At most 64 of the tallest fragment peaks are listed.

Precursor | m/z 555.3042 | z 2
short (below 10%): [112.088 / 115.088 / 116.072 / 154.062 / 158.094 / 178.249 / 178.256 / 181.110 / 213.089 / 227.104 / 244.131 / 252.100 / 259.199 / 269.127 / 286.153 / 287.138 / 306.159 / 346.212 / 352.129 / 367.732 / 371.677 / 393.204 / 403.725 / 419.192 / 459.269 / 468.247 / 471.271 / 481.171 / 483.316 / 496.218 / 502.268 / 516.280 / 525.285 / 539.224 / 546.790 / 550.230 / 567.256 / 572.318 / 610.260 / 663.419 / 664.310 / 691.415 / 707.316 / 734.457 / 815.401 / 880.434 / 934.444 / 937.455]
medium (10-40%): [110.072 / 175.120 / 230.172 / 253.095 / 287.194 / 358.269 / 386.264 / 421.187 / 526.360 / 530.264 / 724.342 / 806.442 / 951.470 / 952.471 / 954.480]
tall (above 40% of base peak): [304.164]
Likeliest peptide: [+229.1629]-GVPAHDER 0.98
Formula: C44[13C]4H77N14[15N]O15 | Calculated monoisotopic mass: 1108.5828 Da | Backbone bonds with an ion: 6 of 7 | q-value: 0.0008 | Neutral mass: 1108.594 Da | Cleavage: one end was not made by the enzyme
Fragment ions: 175.120 -> y1, 304.164 -> y2, 419.192 -> y3, 724.342 -> y6, 287.194 -> b1, 386.264 -> b2, 483.316 -> b3, 691.415 -> b5, 346.212 -> b5++, 806.442 -> b6, 403.725 -> b6++, 468.247 -> b7++, 158.094 -> y1-NH3, 286.153 -> y2-H2O, 287.138 -> y2-NH3, 539.224 -> y4-NH3, 610.260 -> y5-NH3, 707.316 -> y6-NH3, 259.199 -> a1, 358.269 -> a2, 663.419 -> a5, 546.790 -> parent-NH3++, 253.095 -> internal HD, 306.159 -> internal PAH, 421.187 -> internal PAHD, 550.230 -> internal PAHDE, 110.072 -> imm. H, 112.088 -> imm. R-NH3, 230.172 -> whole tag

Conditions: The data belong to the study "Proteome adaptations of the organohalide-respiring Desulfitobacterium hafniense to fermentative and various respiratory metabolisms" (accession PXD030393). Species: Desulfitobacterium hafniense DCB-2. Conditions of this sample: strain: DCB-2; material: cells; extract: OFF-Gel peptide fraction; fraction: 05. Digested with trypsin. Tandem mass spectra were obtained on Orbitrap Fusion Lumos by means of HCD fragmentation.